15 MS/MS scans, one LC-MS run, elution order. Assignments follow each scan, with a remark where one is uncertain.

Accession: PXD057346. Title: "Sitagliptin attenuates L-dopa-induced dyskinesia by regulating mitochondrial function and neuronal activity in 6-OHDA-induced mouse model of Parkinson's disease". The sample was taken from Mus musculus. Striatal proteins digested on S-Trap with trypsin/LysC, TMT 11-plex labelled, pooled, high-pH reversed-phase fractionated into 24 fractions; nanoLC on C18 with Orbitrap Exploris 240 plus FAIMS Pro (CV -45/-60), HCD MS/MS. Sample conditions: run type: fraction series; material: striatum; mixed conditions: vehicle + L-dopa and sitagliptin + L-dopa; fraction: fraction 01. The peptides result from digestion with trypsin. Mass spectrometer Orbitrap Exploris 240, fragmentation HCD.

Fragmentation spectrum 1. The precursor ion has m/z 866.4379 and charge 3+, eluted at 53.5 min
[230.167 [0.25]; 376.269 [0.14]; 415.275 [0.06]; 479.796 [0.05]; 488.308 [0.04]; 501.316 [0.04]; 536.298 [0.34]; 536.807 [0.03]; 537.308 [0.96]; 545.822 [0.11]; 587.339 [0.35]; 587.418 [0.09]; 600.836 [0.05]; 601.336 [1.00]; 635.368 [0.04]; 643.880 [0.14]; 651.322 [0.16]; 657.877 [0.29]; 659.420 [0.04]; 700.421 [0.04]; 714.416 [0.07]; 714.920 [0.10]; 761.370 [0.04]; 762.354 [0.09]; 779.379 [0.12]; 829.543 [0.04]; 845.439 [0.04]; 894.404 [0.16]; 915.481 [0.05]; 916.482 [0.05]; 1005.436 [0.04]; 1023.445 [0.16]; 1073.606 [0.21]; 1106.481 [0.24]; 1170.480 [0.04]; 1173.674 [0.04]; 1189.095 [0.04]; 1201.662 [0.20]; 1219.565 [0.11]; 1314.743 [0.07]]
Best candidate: [TMT6plex]-K[TMT6plex]LEEDQIIM[Oxidation]EDQN[Deamidated]C[Carbamidomethyl]K[TMT6plex] (confidence 0.99)
Chemical formula: C101[13C]12H188N23[15N]3O38S2
Precursor mass error: -15.9 ppm
Explained intensity: 83%
Species: Mus musculus
Order not fixed by the main ion series: L2-E3
Peak identities:
376.27,y1
536.30,y2
651.32,y3
779.38,y4
894.40,y5
1023.45,y6
1170.48,y7
587.42,b1
829.54,b3
415.28,b3++
479.80,b4++
1073.61,b5
537.31,b5++
1201.66,b6
601.34,b6++
1314.74,b7
657.88,b7++
714.42,b8++
761.37,y4-H2O
762.35,y4-NH3
1005.44,y6-H2O
1106.48,y7-CH4SO
1219.57,y8-CH4SO
1173.67,a6
230.17,whole tag
714.92,b8++ isotope

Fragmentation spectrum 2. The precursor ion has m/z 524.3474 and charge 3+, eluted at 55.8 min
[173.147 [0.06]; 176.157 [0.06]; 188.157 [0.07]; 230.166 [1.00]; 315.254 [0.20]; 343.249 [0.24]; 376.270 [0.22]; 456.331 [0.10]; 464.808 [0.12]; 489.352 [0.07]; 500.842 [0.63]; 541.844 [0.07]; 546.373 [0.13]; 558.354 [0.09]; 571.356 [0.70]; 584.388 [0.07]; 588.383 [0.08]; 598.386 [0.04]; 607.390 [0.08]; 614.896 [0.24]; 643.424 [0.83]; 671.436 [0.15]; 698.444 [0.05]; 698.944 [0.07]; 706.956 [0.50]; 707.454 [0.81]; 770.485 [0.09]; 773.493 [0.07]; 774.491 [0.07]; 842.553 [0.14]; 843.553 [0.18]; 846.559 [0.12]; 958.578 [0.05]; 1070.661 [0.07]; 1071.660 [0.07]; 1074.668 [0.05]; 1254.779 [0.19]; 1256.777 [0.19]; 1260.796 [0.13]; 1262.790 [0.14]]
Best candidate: [TMT6plex]-LLN[Deamidated]K[TMT6plex]PGLK[TMT6plex] (confidence 0.50); else [TMT6plex]-ILN[Deamidated]K[TMT6plex]PGLK[TMT6plex] (confidence 0.50)
Mass alone cannot separate the I and L versions.
Peak identities for the first candidate:
376.27,y1
489.35,y2
546.37,y3
643.42,y4
500.84,y5++
558.35,y6++
614.90,y7++
343.25,b1
456.33,b2
571.36,b3
464.81,b4++
541.84,b6++
598.39,b7++
315.25,a1
230.17,whole tag

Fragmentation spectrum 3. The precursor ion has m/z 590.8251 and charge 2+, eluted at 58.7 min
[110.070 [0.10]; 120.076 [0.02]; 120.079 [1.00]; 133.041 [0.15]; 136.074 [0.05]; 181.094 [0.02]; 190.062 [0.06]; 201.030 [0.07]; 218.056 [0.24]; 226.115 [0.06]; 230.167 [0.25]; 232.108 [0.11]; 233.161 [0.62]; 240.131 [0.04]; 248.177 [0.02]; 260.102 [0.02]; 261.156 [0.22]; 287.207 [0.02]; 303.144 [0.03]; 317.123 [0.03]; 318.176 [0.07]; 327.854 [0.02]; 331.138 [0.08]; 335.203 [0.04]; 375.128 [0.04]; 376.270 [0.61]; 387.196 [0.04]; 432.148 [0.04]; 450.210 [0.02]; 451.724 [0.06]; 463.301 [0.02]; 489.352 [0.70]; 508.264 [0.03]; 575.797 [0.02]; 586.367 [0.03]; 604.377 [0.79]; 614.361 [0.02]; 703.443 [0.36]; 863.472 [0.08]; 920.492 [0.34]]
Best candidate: FLGC[Carbamidomethyl]VDIK[TMT6plex] (confidence 0.99)
Chemical formula: C51[13C]4H90N11[15N]O14S
Precursor mass error: -14.2 ppm
Explained intensity: 89%
Species: Mus musculus
Order not fixed by the main ion series: F1-L2
Peak identities:
376.27,y1
489.35,y2
604.38,y3
703.44,y4
863.47,y5
920.49,y6
261.16,b2
318.18,b3
586.37,y3-H2O
233.16,a2
190.06,internal-GC[Carbamidomethyl]-CO
218.06,internal-GC[Carbamidomethyl]
232.11,internal-C[Carbamidomethyl]V-CO
260.10,internal-C[Carbamidomethyl]V
317.12,internal-GC[Carbamidomethyl]V
331.14,internal-LGC[Carbamidomethyl]
375.13,internal-C[Carbamidomethyl]VD
432.15,internal-GC[Carbamidomethyl]VD
120.08,F immonium
133.04,C(cam) immonium
230.17,whole tag

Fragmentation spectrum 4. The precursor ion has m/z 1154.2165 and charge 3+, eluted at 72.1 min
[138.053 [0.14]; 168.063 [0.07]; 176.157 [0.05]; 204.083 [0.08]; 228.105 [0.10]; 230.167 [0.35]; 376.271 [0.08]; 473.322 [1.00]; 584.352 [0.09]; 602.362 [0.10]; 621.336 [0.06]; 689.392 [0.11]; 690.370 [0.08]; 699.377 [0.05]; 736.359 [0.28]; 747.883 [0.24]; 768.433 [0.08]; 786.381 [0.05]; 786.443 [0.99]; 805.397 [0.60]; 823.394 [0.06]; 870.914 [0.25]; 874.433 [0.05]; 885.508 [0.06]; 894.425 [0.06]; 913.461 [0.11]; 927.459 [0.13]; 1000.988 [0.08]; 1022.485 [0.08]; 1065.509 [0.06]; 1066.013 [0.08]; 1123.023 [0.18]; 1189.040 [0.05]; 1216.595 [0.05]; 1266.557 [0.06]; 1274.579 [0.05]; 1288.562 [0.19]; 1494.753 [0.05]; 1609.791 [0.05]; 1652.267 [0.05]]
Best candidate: [TMT6plex]-YK[Succinyl]DSAQK[TMT6plex]DDMIFEDC[Carbamidomethyl]GNVPSEPK[TMT6plex] (confidence 0.90)
Chemical formula: C141[13C]12H237N32[15N]3O51S2
Precursor mass error: -14.6 ppm
Explained intensity: 86%
Species: Mus musculus
Order not fixed by the main ion series: Y1-K2, C15-N17
Peak identities:
376.27,y1
473.32,y2
602.36,y3
689.39,y4
786.44,y5
885.51,y6
1216.60,y9
621.34,b2
736.36,b3
823.39,b4
894.43,b5
1022.49,b6
690.37,b7++
1494.75,b8
747.88,b8++
1609.79,b9
805.40,b9++
870.91,b10++
927.46,b11++
1000.99,b12++
1065.51,b13++
1123.02,b14++
1288.56,b17++
584.35,y3-H2O
768.43,y5-H2O
230.17,whole tag
1066.01,b13++ isotope

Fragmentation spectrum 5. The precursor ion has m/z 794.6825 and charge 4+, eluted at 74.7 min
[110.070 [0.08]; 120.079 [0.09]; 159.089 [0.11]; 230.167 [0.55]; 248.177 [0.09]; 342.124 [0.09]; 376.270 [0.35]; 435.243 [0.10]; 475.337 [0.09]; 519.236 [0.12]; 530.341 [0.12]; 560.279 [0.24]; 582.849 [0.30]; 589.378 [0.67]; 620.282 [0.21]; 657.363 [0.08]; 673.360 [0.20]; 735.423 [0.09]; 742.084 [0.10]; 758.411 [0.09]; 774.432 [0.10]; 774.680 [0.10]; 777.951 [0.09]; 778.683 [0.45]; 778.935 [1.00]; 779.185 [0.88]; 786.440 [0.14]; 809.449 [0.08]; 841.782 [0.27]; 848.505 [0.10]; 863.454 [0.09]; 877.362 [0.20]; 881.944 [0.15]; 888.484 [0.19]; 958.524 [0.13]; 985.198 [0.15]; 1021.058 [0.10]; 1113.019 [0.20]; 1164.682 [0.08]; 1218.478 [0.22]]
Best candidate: [TMT6plex]-SNEILTAIIQGM[Oxidation]RK[TMT6plex]EEPSN[Deamidated]NVK[TMT6plex] (confidence 0.85); else something else (confidence 0.15)
Chemical formula: C128[13C]12H238N33[15N]3O44S
Precursor mass error: -16.3 ppm
Explained intensity: 58%
Species: Mus musculus
Order not fixed by the main ion series: S1-E3, T6-A7, I8-E16, P17-N19
Peak identities:
376.27,y1
475.34,y2
589.38,y3
888.48,y6
560.28,b3
673.36,b4
786.44,b5
958.52,b7
778.68,parent-CH4SO++++
230.17,whole tag
778.94,parent-CH4SO++++ isotope
779.19,parent-CH4SO++++ 2nd isotope

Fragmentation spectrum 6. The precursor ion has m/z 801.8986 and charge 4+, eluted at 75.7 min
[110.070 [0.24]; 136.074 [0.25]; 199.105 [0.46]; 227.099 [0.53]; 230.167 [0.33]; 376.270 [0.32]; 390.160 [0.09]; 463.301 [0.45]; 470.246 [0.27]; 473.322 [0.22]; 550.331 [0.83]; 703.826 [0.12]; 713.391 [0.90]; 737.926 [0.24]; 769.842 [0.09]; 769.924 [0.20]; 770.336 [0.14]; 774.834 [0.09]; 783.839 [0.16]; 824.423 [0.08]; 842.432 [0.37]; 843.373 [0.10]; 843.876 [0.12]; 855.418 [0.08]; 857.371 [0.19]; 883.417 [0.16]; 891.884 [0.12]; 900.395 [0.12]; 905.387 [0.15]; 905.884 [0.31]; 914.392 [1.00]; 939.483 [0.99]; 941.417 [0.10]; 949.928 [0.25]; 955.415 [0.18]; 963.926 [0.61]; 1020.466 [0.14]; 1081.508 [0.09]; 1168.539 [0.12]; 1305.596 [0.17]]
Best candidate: NGPDTERLPTSHTC[Carbamidomethyl]FNVLLLPEYSSK[TMT6plex] (confidence 0.99)
Chemical formula: C138[13C]4H223N36[15N]O45S
Precursor mass error: -14.7 ppm
Explained intensity: 86%
Species: Mus musculus
Order not fixed by the main ion series: N1-R7, P9-T10
Peak identities:
376.27,y1
463.30,y2
550.33,y3
713.39,y4
842.43,y5
939.48,y6
470.25,y6++
770.34,b7
883.42,b8
1081.51,b10
1168.54,b11
1305.60,b12
703.83,b13++
783.84,b14++
857.37,b15++
914.39,b16++
963.93,b17++
1020.47,b18++
824.42,y5-H2O
774.83,b14-H2O++
905.39,b16-H2O++
905.88,b16-NH3++
955.42,b17-NH3++
855.42,a8
199.11,internal-PT
227.10,internal-PE
390.16,internal-PEY
110.07,H immonium
136.07,Y immonium
230.17,whole tag

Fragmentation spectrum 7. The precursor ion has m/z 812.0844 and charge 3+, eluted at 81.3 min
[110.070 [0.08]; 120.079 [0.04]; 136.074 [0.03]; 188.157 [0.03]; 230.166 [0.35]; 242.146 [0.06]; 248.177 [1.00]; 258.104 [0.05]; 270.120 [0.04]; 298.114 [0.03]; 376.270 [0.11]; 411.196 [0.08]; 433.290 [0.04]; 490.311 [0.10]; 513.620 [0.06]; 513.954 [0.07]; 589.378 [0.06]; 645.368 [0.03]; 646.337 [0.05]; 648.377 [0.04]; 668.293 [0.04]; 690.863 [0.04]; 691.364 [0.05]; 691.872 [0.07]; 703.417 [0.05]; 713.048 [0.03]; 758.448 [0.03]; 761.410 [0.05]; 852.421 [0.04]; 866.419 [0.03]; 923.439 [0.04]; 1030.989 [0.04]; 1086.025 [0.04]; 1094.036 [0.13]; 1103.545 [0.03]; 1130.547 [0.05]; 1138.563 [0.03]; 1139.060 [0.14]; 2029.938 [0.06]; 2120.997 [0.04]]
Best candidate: [TMT6plex]-QWLQ[Ammonia-loss]EIDRYASENVNK[TMT6plex] (confidence 0.15); else [TMT6plex]-Q[Ammonia-loss]WLQEIDRYASENVNK[TMT6plex] (confidence 0.15); else something else (confidence 0.70)
The doubt is over which residue is modified.
Peak identities for the first candidate:
376.27,y1
490.31,y2
589.38,y3
703.42,y4
866.42,b12++
923.44,b13++
646.34,y9-H2O++
136.07,Y immonium
230.17,whole tag

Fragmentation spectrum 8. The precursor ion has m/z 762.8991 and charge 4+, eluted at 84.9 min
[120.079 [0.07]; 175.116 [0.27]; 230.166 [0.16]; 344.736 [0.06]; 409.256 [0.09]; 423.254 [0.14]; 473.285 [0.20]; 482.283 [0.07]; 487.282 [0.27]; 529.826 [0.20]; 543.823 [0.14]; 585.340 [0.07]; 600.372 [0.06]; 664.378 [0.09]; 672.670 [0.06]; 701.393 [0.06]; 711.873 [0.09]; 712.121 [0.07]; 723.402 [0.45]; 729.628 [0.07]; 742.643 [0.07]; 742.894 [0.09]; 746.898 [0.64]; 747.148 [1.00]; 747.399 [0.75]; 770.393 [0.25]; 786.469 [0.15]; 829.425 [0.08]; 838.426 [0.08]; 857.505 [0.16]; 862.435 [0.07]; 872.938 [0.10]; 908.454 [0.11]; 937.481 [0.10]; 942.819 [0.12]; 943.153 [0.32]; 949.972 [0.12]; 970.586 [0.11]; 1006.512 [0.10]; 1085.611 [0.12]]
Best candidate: [TMT6plex]-EK[TMT6plex]EQLM[Oxidation]AS[Dehydrated]DDFGRDLASVQALLR (confidence 0.50); else [TMT6plex]-EK[TMT6plex]EQLM[Oxidation]ASDD[Dehydrated]FGRDLASVQALLR (confidence 0.20); else [TMT6plex]-EK[TMT6plex]EQLM[Oxidation]ASD[Dehydrated]DFGRDLASVQALLR (confidence 0.20)
The doubt is over which residue is modified.
Species: Mus musculus
Peak identities for the first candidate:
175.12,y1
600.37,y5
786.47,y7
857.51,y8
970.59,y9
1085.61,y10
723.40,y13++
838.43,y15++
872.94,y16++
908.45,y17++
423.25,b3++
487.28,b4++
543.82,b5++
829.43,y15-H2O++
746.90,parent-CH4SO++++
120.08,F immonium
230.17,whole tag
747.15,parent-CH4SO++++ isotope
747.40,parent-CH4SO++++ 2nd isotope

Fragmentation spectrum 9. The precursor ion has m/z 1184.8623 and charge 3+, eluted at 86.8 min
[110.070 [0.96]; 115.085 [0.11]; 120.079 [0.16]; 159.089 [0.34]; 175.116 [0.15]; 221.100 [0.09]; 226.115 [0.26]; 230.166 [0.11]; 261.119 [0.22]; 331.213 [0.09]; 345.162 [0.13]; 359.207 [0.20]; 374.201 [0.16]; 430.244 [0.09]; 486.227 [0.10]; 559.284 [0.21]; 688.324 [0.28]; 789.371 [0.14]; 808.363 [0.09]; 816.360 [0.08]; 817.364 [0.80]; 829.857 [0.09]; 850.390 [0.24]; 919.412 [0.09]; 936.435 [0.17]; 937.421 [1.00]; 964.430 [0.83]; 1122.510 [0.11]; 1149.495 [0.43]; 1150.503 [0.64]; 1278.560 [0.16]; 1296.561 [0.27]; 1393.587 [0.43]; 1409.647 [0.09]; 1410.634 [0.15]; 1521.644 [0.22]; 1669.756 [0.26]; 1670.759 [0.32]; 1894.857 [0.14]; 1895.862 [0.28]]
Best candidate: [TMT6plex]-EAEEEFWQN[Deamidated]QHPQPYIFPDSPGGTSFER (confidence 0.90); else [TMT6plex]-EAEEEFWQNQ[Deamidated]HPQPYIFPDSPGGTSFER (confidence 0.05)
The doubt is over which residue is modified.
Chemical formula: C158[13C]4H223N38[15N]O52
Precursor mass error: -12.9 ppm
Explained intensity: 94%
Species: Mus musculus
Order not fixed by the main ion series: P12-Q13, P14-Y15, P18-D19, P21-S25, F26-E27
Peak identities for the first candidate:
175.12,y1
226.12,y3++
850.39,y8
937.42,y9
1149.50,y11
1296.56,y12
1409.65,y13
1669.76,y15
1894.86,y17
359.21,b1
430.24,b2
559.28,b3
688.32,b4
817.36,b5
964.43,b6
1150.50,b7
1278.56,b8
1393.59,b9
1521.64,b10
829.86,b11++
261.12,y4-NH3++
919.41,y9-H2O
331.21,a1
789.37,a5
936.44,a6
1122.51,a7
374.20,internal-PYI
486.23,internal-PQPY
110.07,H immonium
120.08,F immonium
159.09,W immonium
230.17,whole tag
1670.76,y15 isotope
1895.86,y17 isotope

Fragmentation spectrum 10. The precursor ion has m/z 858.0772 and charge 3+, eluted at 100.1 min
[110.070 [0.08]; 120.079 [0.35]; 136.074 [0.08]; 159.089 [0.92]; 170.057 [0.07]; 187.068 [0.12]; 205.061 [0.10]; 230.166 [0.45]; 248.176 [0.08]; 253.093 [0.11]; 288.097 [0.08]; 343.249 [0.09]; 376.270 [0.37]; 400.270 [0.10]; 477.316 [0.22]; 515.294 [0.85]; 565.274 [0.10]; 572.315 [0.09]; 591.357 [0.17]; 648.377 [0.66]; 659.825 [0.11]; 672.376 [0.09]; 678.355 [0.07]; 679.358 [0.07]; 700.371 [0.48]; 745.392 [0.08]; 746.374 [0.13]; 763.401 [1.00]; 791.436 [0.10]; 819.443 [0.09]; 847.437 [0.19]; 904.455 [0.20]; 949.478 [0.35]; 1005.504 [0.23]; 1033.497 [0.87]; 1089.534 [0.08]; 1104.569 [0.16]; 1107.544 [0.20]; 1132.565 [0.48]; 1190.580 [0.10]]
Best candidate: [TMT6plex]-LGN[Deamidated]GQFGEVWM[Oxidation]GTWN[Deamidated]GNTK[TMT6plex] (confidence 0.95)
Chemical formula: C109[13C]8H172N26[15N]2O35S
Precursor mass error: -14.5 ppm
Explained intensity: 91%
Species: Mus musculus
Order not fixed by the main ion series: W10-M11, G12-T13
Peak identities:
376.27,y1
477.32,y2
591.36,y3
648.38,y4
763.40,y5
949.48,y6
1107.54,y8
343.25,b1
400.27,b2
515.29,b3
572.32,b4
700.37,b5
847.44,b6
904.46,b7
1033.50,b8
1132.57,b9
745.39,y5-H2O
746.37,y5-NH3
1089.53,y8-H2O
1190.58,y9-CH4SO
672.38,a5
819.44,a6
1005.50,a8
1104.57,a9
187.07,internal-GE
205.06,internal-M[Oxidation]G
120.08,F immonium
159.09,W immonium
230.17,whole tag

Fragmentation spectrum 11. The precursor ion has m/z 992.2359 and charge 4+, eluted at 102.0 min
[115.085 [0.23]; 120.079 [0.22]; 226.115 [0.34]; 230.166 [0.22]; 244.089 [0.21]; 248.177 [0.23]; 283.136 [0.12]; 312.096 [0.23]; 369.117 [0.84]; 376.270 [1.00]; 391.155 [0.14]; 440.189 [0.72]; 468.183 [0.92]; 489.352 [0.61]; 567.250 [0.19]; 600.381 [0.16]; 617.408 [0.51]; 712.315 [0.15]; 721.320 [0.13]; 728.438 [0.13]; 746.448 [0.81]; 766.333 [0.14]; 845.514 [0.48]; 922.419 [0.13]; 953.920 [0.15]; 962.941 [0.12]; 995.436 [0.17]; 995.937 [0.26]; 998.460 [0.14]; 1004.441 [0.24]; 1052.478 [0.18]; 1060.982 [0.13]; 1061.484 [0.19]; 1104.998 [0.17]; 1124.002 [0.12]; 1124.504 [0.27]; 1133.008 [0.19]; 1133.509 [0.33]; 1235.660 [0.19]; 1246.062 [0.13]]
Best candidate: [TMT6plex]-C[Carbamidomethyl]PAGVVPAC[Carbamidomethyl]HN[Ammonia-loss]SEDTVTISGPQAAVNEFVEQLK[TMT6plex] (confidence 0.30); else something else (confidence 0.70)
Peak identities:
376.27,y1
489.35,y2
617.41,y3
746.45,y4
845.51,y5
1235.66,y8
953.92,b16++
1004.44,b17++
1060.98,b18++
1133.01,b20++
600.38,y3-NH3
728.44,y4-H2O
995.44,b17-H2O++
995.94,b17-NH3++
1052.48,b18-NH3++
1124.00,b20-H2O++
1124.50,b20-NH3++
226.12,internal-PQ
244.09,internal-NE
283.14,internal-GPQ
391.16,internal-NEF
120.08,F immonium
230.17,whole tag
1061.48,b18++ isotope
1133.51,b20++ isotope

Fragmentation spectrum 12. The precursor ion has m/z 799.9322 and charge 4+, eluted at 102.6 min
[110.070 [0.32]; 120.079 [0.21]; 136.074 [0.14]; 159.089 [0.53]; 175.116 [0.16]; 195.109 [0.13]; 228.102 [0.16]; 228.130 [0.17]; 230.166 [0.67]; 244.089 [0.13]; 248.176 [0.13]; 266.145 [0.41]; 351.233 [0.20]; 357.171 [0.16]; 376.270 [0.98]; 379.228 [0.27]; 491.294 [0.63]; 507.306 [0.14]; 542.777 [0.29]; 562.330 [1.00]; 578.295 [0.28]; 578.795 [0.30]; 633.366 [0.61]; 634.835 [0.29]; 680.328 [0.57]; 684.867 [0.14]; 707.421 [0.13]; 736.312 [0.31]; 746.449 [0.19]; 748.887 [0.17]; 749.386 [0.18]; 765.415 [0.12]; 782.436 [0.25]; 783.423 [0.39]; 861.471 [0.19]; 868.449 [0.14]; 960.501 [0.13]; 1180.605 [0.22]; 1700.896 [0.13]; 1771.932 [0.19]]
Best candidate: INELTGIK[TMT6plex]ESDTGLAPPALWDLAADK[TMT6plex] (confidence 0.90)
Chemical formula: C138[13C]8H236N32[15N]2O45
Precursor mass error: -13.6 ppm
Explained intensity: 59%
Species: Mus musculus
Order not fixed by the main ion series: I1-N2, L4-L14, P16-W20
Peak identities:
376.27,y1
491.29,y2
562.33,y3
633.37,y4
746.45,y5
861.47,y6
228.13,b2
357.17,b3
1700.90,b14
1771.93,b15
195.11,internal-PP
244.09,internal-NE
266.15,internal-APP
379.23,internal-LAPP
680.33,internal-PPALWD
159.09,W immonium
230.17,whole tag

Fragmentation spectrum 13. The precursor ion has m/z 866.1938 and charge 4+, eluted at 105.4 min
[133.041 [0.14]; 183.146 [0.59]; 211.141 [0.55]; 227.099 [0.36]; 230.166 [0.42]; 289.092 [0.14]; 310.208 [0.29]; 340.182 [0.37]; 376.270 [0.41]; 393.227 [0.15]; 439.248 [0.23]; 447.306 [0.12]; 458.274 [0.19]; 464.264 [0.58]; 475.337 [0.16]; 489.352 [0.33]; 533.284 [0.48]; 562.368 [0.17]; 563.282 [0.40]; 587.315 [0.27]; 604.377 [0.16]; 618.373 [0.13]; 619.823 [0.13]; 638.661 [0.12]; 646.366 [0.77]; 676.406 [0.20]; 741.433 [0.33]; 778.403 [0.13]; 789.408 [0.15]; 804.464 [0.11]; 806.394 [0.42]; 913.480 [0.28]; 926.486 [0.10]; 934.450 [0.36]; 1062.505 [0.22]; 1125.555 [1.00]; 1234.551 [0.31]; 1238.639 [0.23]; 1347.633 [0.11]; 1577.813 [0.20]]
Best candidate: [TMT6plex]-YASIC[Carbamidomethyl]QQN[Ammonia-loss]GIVPIVEPEILPDGDHDLK[TMT6plex] (confidence 0.25); else [TMT6plex]-YASIC[Carbamidomethyl]QQ[Ammonia-loss]NGIVPIVEPEILPDGDHDLK[TMT6plex] (confidence 0.10); else [TMT6plex]-YASIC[Carbamidomethyl]Q[Ammonia-loss]QNGIVPIVEPEILPDGDHDLK[TMT6plex] (confidence 0.05); else something else (confidence 0.60)
The doubt is over which residue is modified.
Peak identities for the first candidate:
376.27,y1
489.35,y2
604.38,y3
741.43,y4
913.48,y6
1125.56,y8
563.28,y8++
1238.64,y9
619.82,y9++
1577.81,y12
789.41,y12++
393.23,b1
464.26,b2
1234.55,b9
1347.63,b10
533.28,b3-H2O
646.37,b4-H2O
806.39,b5-H2O
934.45,b6-H2O
1062.51,b7-H2O
183.15,internal-PI-CO
211.14,internal-PI
227.10,internal-EP
289.09,internal-C[Carbamidomethyl]Q
310.21,internal-IVP
340.18,internal-PEI
439.25,internal-PIVE
133.04,C(cam) immonium
230.17,whole tag

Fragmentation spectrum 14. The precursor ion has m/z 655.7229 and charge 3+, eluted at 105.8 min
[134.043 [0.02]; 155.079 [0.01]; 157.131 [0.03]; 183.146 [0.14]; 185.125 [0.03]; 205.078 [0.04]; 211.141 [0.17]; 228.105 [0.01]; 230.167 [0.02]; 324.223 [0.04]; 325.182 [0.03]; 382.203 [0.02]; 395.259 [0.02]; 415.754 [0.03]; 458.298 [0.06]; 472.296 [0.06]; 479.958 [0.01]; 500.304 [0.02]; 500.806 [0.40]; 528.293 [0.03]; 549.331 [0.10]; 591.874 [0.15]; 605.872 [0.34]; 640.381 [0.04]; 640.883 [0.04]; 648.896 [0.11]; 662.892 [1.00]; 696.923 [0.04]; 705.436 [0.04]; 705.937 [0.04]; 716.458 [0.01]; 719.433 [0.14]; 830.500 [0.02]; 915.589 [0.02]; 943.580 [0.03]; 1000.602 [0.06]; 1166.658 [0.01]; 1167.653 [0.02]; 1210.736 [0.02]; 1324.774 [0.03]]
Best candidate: [TMT6plex]-K[TMT6plex]EGGLGPLNIPLLAD (confidence 0.99)
Chemical formula: C84[13C]8H155N19[15N]2O25
Precursor mass error: -12.4 ppm
Explained intensity: 83%
Species: Mus musculus
Cleavage: one end was not made by the enzyme
Order not fixed by the main ion series: K1-E2, P11-L13
Peak identities:
134.04,y1
205.08,y2
528.29,y5
716.46,b2
830.50,b4
415.75,b4++
943.58,b5
472.30,b5++
1000.60,b6
500.81,b6++
549.33,b7++
1210.74,b8
605.87,b8++
1324.77,b9
662.89,b9++
719.43,b10++
915.59,a5
155.08,internal-GP
157.13,internal-LA-CO
183.15,internal-PL-CO
185.13,internal-LA
211.14,internal-PL
324.22,internal-IPL
325.18,internal-PLN
382.20,internal-GPLN
395.26,internal-PLLA
230.17,whole tag

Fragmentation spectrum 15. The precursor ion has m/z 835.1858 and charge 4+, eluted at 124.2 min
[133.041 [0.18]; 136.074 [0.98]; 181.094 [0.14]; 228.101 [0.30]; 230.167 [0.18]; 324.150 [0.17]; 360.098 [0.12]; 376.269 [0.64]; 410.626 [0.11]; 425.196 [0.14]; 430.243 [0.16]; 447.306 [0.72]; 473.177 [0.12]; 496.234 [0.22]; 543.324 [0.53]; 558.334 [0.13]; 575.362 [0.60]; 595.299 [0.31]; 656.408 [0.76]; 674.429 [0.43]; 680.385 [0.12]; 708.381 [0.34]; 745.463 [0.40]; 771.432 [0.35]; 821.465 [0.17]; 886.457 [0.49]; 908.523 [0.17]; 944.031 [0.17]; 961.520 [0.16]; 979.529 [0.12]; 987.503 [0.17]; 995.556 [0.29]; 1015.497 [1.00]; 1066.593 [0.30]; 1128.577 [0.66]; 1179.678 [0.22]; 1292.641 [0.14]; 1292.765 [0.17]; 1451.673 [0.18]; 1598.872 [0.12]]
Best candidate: [TMT6plex]-EAILN[Deamidated]DEIYC[Carbamidomethyl]PPETAVLLASYAVQAK[TMT6plex] (confidence 0.99)
Chemical formula: C145[13C]8H243N31[15N]2O47S
Precursor mass error: -12.8 ppm
Explained intensity: 86%
Species: Mus musculus
Order not fixed by the main ion series: E1-A2, Y9-C10, P11-V16
Peak identities:
376.27,y1
447.31,y2
575.36,y3
674.43,y4
745.46,y5
908.52,y6
995.56,y7
1066.59,y8
1179.68,y9
1292.77,y10
944.03,y16++
430.24,b2
543.32,b3
656.41,b4
771.43,b5
886.46,b6
1015.50,b7
1128.58,b8
1451.67,b10
558.33,y3-NH3
987.50,a7
324.15,internal-PPE
360.10,internal-N[Deamidated]DE
425.20,internal-PPET
473.18,internal-LN[Deamidated]DE
496.23,internal-PPETA
595.30,internal-PPETAV
133.04,C(cam) immonium
136.07,Y immonium
230.17,whole tag